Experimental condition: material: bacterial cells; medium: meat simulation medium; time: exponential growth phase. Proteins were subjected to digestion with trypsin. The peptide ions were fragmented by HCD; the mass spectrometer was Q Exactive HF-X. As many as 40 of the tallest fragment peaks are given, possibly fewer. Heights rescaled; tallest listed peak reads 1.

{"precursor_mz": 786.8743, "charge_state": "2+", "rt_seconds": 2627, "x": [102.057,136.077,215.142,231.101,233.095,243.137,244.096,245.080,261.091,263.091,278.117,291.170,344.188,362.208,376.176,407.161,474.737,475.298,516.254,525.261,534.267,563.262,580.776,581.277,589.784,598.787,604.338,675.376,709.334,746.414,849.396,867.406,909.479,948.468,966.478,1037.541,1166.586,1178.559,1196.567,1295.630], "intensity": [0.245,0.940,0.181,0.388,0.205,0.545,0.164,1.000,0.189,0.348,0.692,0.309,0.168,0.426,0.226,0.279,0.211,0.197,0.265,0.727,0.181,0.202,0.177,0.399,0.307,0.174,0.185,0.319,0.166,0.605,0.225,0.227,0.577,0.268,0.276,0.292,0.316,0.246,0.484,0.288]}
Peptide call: YNEEQYAAEIASGK, secure
Molecular formula: C68H101N17O26
Precursor mass error: +15.0 ppm
Organism: Leuconostoc gasicomitatum
Observed mass: 1571.734 Da
Order not shown by the fragments: Y1-N2, S12-K14
Assigned peaks: 102.057: imm. E, 136.077: imm. Y, 215.142: internal EI-CO, 243.137: internal EI, 261.091: b2-NH3, 278.117: b2, 291.170: y3, 362.208: y4, 407.161: b3, 475.298: y5, 604.338: y6, 675.376: y7, 746.414: y8, 909.479: y9, 1037.541: y10, 1166.586: y11, 1295.630: y12
Further peaks fit a co-eluting peptide: EGGHTVGAGTVTEIED (2+, m/z 786.37): 244.096: b3, 263.091: y2, 376.176: y3, 581.277: b6, 709.334: b8, 867.406: b10, 966.478: b11, 1196.567: b13